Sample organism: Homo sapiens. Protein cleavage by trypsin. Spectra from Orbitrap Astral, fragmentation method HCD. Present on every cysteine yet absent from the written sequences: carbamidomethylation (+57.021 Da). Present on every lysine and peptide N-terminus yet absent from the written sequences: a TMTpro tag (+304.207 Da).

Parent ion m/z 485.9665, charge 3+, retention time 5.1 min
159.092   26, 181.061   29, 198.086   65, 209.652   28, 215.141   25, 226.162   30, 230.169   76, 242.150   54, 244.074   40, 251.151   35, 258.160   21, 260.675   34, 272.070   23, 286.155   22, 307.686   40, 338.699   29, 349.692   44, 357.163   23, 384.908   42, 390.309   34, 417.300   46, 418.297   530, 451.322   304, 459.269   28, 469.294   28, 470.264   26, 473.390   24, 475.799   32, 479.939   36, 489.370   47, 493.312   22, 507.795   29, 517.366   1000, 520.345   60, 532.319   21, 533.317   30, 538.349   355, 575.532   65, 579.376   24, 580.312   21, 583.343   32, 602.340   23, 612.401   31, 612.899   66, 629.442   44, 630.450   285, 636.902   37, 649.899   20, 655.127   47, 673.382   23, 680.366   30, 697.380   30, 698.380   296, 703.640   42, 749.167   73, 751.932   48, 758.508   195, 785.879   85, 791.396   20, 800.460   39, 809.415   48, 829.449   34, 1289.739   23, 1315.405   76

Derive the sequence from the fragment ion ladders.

Converting the precursor at m/z 485.9665 (3+) to neutral mass gives 1454.878 Da.

y ions, from the C-terminus, starting at water plus a proton (19.018):
y1 451.322: +432.304 = K(+304.21)
y2 538.349: +87.027 = S
y3 698.380: +160.031 = C(+57.02)
Delta (MH+ - last y): 757.50 = a gap of unknown composition

Starting from a proton (1.007), the b series reads from the N-terminus:
b1 418.297: +417.290 = L/I with the terminal +304.21
b2 517.366: +99.069 = V
b3 630.450: +113.084 = L/I
b4 758.508: +128.058 = Q
Last b ion to MH+ minus water: 679.37 = a gap of unknown composition

We match the spectrum to IVIQCSK, calculated mass 1454.878 Da. Note that the steps do not separate L from I.

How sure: 99%
Annotated peaks:
ion	m/z
y1^2+	226.16
internal IQ	242.15
y2-H2O^2+	260.68
y3^2+	349.69
b1	418.30
y1	451.32
y5^2+	470.26
a2	489.37
b2	517.37
y2-H2O	520.35
y2	538.35
b3	630.45
y3-H2O	680.37
y3	698.38
b4	758.51
y4-NH3	809.42